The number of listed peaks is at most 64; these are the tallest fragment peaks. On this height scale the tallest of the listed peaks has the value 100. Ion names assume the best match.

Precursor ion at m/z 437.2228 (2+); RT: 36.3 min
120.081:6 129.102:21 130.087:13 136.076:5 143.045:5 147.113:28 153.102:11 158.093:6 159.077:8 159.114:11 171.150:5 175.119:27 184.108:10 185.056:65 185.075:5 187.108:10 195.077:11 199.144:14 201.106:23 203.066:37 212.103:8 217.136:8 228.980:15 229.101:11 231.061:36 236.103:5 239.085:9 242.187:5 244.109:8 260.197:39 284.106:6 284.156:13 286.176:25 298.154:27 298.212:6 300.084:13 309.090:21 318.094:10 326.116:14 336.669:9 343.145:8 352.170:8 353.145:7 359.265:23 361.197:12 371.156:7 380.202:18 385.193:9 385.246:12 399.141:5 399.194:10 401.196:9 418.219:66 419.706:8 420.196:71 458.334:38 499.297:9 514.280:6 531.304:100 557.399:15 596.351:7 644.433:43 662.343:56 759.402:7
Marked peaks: 158.093 = y1-NH3; 175.119 = y1; 184.108 = a2; 195.077 = b2-NH3; 212.103 = b2; 326.116 = b3-NH3; 343.145 = b3; 361.197 = y2; 380.202 = y6++; 401.196 = y3-NH3; 418.219 = y3; 514.280 = y4-NH3; 531.304 = y4; 662.343 = y5; 759.402 = y6
Interpretation: NPMIGWR (secure, 99%)
Mods: none | Calculated monoisotopic mass: 872.4327 Da | Precursor error: -1.9 ppm | Share of listed intensity explained: 31% | Backbone bonds with an ion: 6 of 6 | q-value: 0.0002 | Precursor neutral mass: 872.431 Da | Order taken from the database: none

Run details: Sample conditions: organism: Metallosphaera javensis; material: whole cells; treatment: none (host monoculture). Digest: trypsin. Instrument: Orbitrap Exploris 480 (fragmentation by HCD).